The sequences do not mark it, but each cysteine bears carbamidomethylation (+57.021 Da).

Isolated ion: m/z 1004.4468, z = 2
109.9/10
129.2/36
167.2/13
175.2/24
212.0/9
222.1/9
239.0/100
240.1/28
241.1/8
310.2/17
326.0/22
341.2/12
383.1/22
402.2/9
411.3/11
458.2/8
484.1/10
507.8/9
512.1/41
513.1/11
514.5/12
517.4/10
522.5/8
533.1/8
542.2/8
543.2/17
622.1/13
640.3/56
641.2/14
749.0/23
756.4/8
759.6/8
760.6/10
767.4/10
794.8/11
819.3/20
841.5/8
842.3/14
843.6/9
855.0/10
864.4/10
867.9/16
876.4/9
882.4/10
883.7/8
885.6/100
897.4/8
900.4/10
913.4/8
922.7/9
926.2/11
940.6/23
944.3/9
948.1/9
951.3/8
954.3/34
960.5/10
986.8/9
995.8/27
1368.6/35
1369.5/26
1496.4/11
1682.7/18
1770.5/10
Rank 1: THSGEKPYECYICHAR
How sure: firm, 99%
Elemental formula: C85H126N26O27S2
Monoisotopic mass: 2006.8727 Da
Backbone bonds with an ion: 9 of 15
Source protein: Transcriptional repressor CTCF (Ctcf, Q61164)
Position in protein: 400-415
Species: Mus musculus
Measured neutral mass: 2006.879 Da
Annotated peaks: 239.0 = b2, 885.6 = y14^2+, 640.3 = b6, 512.1 = b5, 1368.6 = y10, 954.3 = y15^2+, 1369.5 = y10 M+1, 175.2 = y1, 749.0 = y11^2+, 383.1 = b4 or y3, 326.0 = b3, 819.3 = y6, 1682.7 = y13, 543.2 = y4, 842.3 = y13^2+, 641.2 = b6 M+1, 622.1 = b6-H2O, 513.1 = b5 M+1, 882.4 = b8-H2O, 900.4 = b8, 484.1 = a5, 109.9 = imm. H, 876.4 = y14-H2O^2+

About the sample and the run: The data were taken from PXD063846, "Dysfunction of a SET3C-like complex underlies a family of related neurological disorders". Sampled organism(s): Mus musculus. Enzyme used for proteolysis: trypsin. Frag. method: HCD. Fragment tolerance: 0.5 m/z.